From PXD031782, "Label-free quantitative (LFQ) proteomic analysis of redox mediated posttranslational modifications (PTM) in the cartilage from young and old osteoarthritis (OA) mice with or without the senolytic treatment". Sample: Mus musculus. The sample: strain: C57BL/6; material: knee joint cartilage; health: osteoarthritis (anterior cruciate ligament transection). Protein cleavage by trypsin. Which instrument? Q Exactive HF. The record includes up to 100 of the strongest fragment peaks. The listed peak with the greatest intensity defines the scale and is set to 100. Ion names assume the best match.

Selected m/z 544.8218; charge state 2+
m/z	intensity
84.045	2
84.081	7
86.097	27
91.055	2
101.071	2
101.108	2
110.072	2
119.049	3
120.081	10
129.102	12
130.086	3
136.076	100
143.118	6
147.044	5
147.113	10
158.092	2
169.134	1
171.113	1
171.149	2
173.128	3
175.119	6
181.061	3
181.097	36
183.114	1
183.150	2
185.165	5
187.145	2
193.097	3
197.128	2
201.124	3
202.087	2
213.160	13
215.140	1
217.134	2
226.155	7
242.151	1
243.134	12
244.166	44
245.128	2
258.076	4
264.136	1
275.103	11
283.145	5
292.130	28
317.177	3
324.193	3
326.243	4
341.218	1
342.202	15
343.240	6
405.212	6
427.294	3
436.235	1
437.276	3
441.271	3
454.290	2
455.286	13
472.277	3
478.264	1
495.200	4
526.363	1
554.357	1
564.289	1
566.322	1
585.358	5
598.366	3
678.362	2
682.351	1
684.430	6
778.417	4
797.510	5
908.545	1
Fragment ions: y1 +K at 147.11 | y2 +P at 244.17 | y4 +EV at 472.28 | y5 +L at 585.36 | y6 +V at 684.43 | y7 +L at 797.51 | b2 +YQ at 292.13 | b3 +L at 405.21 | y1-H2O at 129.10 | y1-NH3 at 130.09 | y2-H2O at 226.16 | y8-NH3 at 908.55 | b2-NH3 at 275.10 | a2 at 264.14 | int. VP-CO at 169.13 | int. LV-CO at 185.17 | int. VP at 197.13 | int. LV at 213.16 | int. LE-CO at 215.14 | int. QL at 242.15 | int. LE at 243.13 | int. VLE-H2O at 324.19 | int. LVL at 326.24 | int. QLV at 341.22 | int. VLE at 342.20 | int. VLEV at 441.27 | int. LVLE at 455.29 | E-H2O immonium at 84.05 | K-NH3 immonium at 84.08 | L/I immonium at 86.10 | Q immonium at 101.07 | K immonium at 101.11 | Y immonium at 136.08
First choice: YQLVLEVPK
P(correct): 99%
PTMs: none
Theoretical neutral mass: 1087.6277 Da
Precursor error: +1.2 ppm
Bonds covered: 6 of 8
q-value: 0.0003
Protein: Protein-arginine deiminase type-4 (Padi4, Q9Z183)
Location: 197-205
Protein's organism: Mus musculus
Neutral mass: 1087.629 Da
Stretches of unproven order: Y1-Q2, E6-V7